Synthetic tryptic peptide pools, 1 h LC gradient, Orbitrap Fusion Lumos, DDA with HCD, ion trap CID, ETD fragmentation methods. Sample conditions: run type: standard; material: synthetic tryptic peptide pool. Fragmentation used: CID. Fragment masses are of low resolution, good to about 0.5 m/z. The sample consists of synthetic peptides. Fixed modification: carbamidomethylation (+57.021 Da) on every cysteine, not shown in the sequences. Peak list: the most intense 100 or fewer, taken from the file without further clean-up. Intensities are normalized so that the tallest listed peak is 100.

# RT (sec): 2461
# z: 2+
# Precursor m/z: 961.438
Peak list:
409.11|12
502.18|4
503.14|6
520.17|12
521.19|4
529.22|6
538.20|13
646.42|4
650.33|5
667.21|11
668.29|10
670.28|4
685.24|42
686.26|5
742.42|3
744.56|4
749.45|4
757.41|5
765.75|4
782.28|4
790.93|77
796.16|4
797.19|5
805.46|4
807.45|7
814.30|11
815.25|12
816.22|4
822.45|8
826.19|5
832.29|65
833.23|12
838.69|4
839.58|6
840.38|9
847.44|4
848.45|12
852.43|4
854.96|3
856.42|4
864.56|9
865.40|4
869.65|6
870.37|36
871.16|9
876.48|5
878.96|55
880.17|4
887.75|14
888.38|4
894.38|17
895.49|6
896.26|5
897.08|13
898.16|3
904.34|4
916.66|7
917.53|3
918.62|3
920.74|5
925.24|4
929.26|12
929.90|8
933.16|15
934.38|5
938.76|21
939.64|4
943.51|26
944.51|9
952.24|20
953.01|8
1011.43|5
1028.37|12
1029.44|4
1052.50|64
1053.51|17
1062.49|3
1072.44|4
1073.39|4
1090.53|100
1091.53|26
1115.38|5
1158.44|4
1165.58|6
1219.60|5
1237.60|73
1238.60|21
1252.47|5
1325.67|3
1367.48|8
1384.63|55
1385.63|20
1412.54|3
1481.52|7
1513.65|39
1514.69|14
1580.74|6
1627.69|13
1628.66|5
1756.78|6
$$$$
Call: IIDVNDHSPVFFENEM(+15.99), 99%
Monoisotopic mass: 1920.8564 Da
Cleavages seen: 13 of 15
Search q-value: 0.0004
Cleavage: one end was not made by the enzyme
Stretches of unproven order: P9-V10
Fragment ions:
  409.11 y3
  520.17 y4-H2O
  538.20 y4
  667.21 y5-H2O
  670.28 b6
  685.24 y5
  686.26 y5 isotope
  790.93 y13 2+
  807.45 b7
  814.30 y6-H2O
  815.25 y6-NH3
  816.22 y6-NH3 isotope
  832.29 y6
  833.23 y6 isotope
  848.45 y14 2+
  876.48 b8-H2O
  878.96 b15 2+
  894.38 b8
  895.49 b8 isotope
  952.24 prec-H2O 2+
  1011.43 y8-NH3
  1028.37 y8
  1029.44 y8 isotope
  1062.49 a10
  1072.44 b10-H2O
  1090.53 b10
  1091.53 b10 isotope
  1115.38 y9
  1219.60 b11-H2O
  1237.60 b11
  1238.60 b11 isotope
  1252.47 y10
  1367.48 y11
  1384.63 b12
  1385.63 b12 isotope
  1481.52 y12
  1513.65 b13
  1514.69 b13 isotope
  1580.74 y13
  1627.69 b14
  1628.66 b14 isotope
  1756.78 b15